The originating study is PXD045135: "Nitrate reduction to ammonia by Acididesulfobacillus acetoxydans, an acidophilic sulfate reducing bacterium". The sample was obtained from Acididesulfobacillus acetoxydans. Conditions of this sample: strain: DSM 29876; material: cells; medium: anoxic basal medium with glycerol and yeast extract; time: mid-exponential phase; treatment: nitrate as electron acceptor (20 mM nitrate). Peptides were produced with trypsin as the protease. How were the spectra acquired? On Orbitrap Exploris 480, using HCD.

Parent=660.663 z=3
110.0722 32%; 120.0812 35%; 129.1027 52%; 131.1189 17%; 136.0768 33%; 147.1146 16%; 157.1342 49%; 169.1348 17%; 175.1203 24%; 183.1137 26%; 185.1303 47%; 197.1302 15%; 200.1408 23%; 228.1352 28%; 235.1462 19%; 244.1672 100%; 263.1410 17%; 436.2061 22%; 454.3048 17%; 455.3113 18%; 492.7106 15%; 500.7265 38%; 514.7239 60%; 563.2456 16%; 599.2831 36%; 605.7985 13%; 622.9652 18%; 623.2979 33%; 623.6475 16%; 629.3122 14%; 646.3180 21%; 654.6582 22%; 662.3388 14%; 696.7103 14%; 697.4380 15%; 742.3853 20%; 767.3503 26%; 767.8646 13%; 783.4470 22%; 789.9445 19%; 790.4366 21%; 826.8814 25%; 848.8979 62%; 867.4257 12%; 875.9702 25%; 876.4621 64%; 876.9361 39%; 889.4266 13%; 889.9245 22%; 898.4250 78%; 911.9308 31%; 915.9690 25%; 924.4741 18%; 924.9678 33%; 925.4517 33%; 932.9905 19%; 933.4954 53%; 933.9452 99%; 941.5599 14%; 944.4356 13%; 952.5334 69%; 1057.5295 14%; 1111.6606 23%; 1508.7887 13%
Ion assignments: 175.12 y1 +R, 629.31 y4 +QYY, 742.39 y5 +I, 952.53 y7 +PL, 767.35 y12(2+), 848.90 y13(2+) +Y, 898.43 y14(2+) +V, 933.95 y15(2+) +A, 622.97 y15(3+), 185.13 b2 +LA, 889.43 y14-H2O(2+), 889.92 y14-NH3(2+), 925.45 y15-NH3(2+), 157.13 a2, 654.66 precursor-H2O(3+), 136.08 imm(Y), 623.30 y15(3+) M+1
Ranking:
- LAVYNAQTEPLIQYYR and a potassium ion in place of a proton (+37.956 Da), position not fixed by the fragments 90%
From protein: Adenylate kinase (adk, A0A8S0WEI5)
Location: 172-187
Species: Acididesulfobacillus acetoxydans
Measured neutral mass: 1978.967 Da